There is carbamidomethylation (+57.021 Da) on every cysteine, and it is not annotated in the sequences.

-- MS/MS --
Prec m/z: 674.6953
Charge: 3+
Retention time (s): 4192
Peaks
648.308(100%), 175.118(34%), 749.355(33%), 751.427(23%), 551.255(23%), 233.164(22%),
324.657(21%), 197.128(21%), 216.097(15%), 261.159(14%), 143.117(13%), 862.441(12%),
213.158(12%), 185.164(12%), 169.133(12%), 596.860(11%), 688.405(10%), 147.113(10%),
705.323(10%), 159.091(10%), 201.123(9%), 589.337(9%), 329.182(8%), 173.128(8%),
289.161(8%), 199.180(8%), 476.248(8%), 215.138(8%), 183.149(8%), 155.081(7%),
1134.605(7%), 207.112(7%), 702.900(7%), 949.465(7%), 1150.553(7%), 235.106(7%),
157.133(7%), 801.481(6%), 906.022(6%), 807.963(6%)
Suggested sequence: LFSQIVLAGGSSLTPGFGDR [99%]
Elemental formula: C91H144N24O28; Calculated mass: 2021.0582 Da; Share of listed intensity explained: 74%; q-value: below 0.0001; Protein: Actin (PTTT1_LOCUS43983, A0A8J9T465); Location: 204-223; Taxon: Phaeodactylum tricornutum; Precursor neutral mass: 2021.064 Da; Stretches of unproven order: L1-F2, S3-Q4, G9-S11, G16-D19
Ion assignments: 175.12 -> y1 | 551.26 -> y5 | 648.31 -> y6 | 324.66 -> y6²⁺ | 749.36 -> y7 | 862.44 -> y8 | 949.47 -> y9 | 1150.55 -> y12 | 261.16 -> b2 | 476.25 -> b4 | 589.34 -> b5 | 688.41 -> b6 | 801.48 -> b7 | 233.16 -> a2 | 155.08 -> internal PG | 173.13 -> internal SL-CO | 185.16 -> internal IV-CO | 197.13 -> internal LT-H2O | 201.12 -> internal SL | 207.11 -> internal FS-CO | 213.16 -> internal IV | 215.14 -> internal LT | 216.10 -> internal SQ | 235.11 -> internal FS | 329.18 -> internal SQI

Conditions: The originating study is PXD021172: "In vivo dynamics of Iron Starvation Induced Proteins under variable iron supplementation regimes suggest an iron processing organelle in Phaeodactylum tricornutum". Sample origin: Phaeodactylum tricornutum. Protease: trypsin. Note that the instrument was Q Exactive Plus.